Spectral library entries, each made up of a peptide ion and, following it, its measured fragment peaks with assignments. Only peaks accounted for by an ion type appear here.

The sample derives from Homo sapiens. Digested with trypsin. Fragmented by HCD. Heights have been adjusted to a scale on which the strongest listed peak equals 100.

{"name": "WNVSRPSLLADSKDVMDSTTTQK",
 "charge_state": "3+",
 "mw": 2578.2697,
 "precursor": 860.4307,
 "productMz": [129.103, 147.113, 159.092, 258.145, 301.130, 376.219, 665.347, 670.825, 780.372, 785.406, 834.940, 854.761, 911.414, 940.503, 1010.480, 1053.586, 1124.625, 1125.509, 1239.650],
 "height": [100, 34, 53, 24, 31, 21, 35, 36, 35, 58, 25, 39, 62, 23, 49, 26, 21, 85, 76],
 "ion": ["y1-18", "y1", "W immonium", "y2-17", "b2", "y3", "y6", "y12^2", "y7", "b14^2", "b15^2", "precursor-17^3", "y8", "b8", "y9", "b9", "b10", "y10", "b11"]}
Confidence: high

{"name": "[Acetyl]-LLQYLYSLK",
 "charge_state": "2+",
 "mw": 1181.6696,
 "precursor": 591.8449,
 "productMz": [128.108, 129.104, 130.088, 136.077, 147.114, 173.130, 201.125, 242.151, 260.198, 269.188, 277.155, 347.229, 397.247, 448.752, 510.296, 560.310, 623.380, 786.443, 897.481, 914.508, 1027.591],
 "height": [10, 33, 11, 28, 30, 22, 10, 55, 9, 21, 7, 41, 13, 20, 55, 11, 12, 100, 49, 39, 13],
 "ion": ["a1", "y1-18", "y1-17", "Y immonium", "y1", "internal-SL-28", "internal-SL", "internal-LQ", "y2", "b2", "internal-YL", "y3", "b3", "y7-18^2", "y4", "b4", "y5", "y6", "y7-17", "y7", "y8"]}
Confidence: high

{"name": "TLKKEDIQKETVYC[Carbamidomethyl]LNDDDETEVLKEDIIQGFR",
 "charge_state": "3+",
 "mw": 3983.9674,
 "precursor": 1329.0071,
 "productMz": [187.144, 379.210, 507.270, 600.376, 620.356, 715.404, 733.438, 828.489, 848.464, 953.970, 954.478, 956.545, 977.505, 1084.645, 1105.603, 1218.687, 1317.775, 1323.342, 1446.807, 1547.853, 1548.869, 1627.298, 1676.913],
 "height": [34, 43, 55, 35, 36, 57, 72, 36, 61, 19, 29, 46, 100, 33, 90, 83, 52, 54, 31, 19, 31, 19, 34],
 "ion": ["a2", "y3", "y4", "b5", "y5", "b6", "y6", "b7", "y7", "y16^2", "y16^2 isotope", "b8", "y8", "b9", "y9", "y10", "y11", "precursor-17^3", "y12", "y13", "y13 isotope", "y27-17^2", "y14"]}
Confidence: high